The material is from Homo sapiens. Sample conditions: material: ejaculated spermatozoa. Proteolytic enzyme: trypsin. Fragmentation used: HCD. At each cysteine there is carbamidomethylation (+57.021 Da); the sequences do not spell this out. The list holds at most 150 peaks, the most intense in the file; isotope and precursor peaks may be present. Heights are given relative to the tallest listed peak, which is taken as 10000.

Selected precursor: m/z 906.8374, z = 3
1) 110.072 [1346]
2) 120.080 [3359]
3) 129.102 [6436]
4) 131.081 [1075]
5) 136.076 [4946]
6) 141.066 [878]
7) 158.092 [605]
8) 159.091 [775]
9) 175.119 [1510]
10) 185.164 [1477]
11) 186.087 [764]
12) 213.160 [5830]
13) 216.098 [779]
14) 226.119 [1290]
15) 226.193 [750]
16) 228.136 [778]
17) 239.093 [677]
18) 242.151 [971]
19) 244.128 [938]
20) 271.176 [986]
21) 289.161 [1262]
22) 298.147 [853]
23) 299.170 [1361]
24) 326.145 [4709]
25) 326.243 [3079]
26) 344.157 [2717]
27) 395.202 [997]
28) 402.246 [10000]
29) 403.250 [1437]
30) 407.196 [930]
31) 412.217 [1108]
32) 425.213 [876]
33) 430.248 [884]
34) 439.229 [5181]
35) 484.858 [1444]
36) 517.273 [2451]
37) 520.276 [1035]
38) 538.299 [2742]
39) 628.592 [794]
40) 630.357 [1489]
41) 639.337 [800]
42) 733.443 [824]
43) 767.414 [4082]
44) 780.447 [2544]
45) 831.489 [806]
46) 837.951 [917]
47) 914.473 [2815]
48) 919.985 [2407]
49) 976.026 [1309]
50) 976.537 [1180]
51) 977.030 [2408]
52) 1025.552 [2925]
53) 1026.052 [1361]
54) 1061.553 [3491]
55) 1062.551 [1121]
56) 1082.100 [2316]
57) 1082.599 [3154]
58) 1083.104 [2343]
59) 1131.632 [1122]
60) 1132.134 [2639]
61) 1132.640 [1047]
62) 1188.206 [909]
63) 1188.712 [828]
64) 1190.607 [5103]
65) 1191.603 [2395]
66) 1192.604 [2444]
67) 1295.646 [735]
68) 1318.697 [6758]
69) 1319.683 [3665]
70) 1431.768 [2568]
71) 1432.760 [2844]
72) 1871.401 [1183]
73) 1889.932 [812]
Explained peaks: 402.246 y4 | 1318.697 y11 | 213.160 LV internal | 439.229 b6-H2O | 1190.607 y10 | 136.076 immonium Y | 326.145 b5-H2O | 767.414 y7 | 1061.553 y9 | 120.080 immonium F | 1082.599 y18²⁺ iso1 | 326.243 LVL internal | 1025.552 y17²⁺ | 1432.760 y12 iso1 | 914.473 y8 | 538.299 b7-H2O | 344.157 b5 | 1132.134 y19²⁺ iso1 | 1431.768 y12 | 780.447 y13²⁺ | 517.273 y5 | 1192.604 y10 iso2 | 977.030 y16²⁺ iso2 | 1191.603 y10 iso1 | 1083.104 y18²⁺ iso2 | 1082.100 y18²⁺ | 175.119 y1 | 630.357 y6 | 185.164 LV-CO internal | 403.250 y4 iso1 | 299.170 GGAL internal | 1026.052 y17²⁺ iso1 | 110.072 immonium H | 976.026 y16²⁺ | 289.161 y3 | 976.537 y16²⁺ iso1 | 1131.632 y19²⁺ | 1062.551 y9 iso1 | 131.081 a2 | 1132.640 y19²⁺ iso2 | 520.276 LYDK internal | 242.151 GAL internal | 244.128 DK internal | 837.951 y14²⁺ | 141.066 b2-H2O | 216.098 b3 | 228.136 IGG internal | 186.087 GGA internal | 158.092 y1-NH3
Interpretation: GTGGALVLVLYDKIKEFFHIDIGGR (confident, 99%)
From protein: ADP/ATP translocase 4 (SLC25A31, Q9H0C2)
Stretches of unproven order: G1-G3, G4-A5, L10-Y11